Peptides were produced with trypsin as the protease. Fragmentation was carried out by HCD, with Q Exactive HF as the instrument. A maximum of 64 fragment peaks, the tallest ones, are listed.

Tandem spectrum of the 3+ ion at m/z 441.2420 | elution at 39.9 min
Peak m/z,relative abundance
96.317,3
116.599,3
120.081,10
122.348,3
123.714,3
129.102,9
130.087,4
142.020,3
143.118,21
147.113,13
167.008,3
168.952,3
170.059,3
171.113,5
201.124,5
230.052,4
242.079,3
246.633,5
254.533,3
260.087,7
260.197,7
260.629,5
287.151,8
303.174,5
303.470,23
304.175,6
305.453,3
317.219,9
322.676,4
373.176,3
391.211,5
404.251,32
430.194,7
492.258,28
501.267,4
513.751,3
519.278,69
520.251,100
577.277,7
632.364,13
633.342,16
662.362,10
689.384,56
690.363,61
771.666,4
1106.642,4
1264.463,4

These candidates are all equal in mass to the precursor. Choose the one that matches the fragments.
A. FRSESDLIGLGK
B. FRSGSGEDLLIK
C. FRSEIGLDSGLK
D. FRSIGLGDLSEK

Which one? C, FRSEIGLDSGLK. b and y ion matches: 6 for A, 4 for B, 13 for C and 3 for D.

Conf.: almost certain
Interpreted peaks:
y1 +K: 147.113
y2 +L: 260.197
y3 +G: 317.219
y4 +S: 404.251
y5 +D: 519.278
y6 +L: 632.364
y7 +G: 689.384
b2 +FR: 304.175
b3 +S: 391.211
b4 +E: 520.251
b4²⁺: 260.629
b5 +I: 633.342
b6 +G: 690.363
y1-H2O: 129.102
y1-NH3: 130.087
y5-H2O: 501.267
b2-NH3: 287.151
a4: 492.258
a6: 662.362
internal IG-CO: 143.118
internal IG: 171.113
internal DSG-H2O: 242.079
internal DSG: 260.087
imm F: 120.081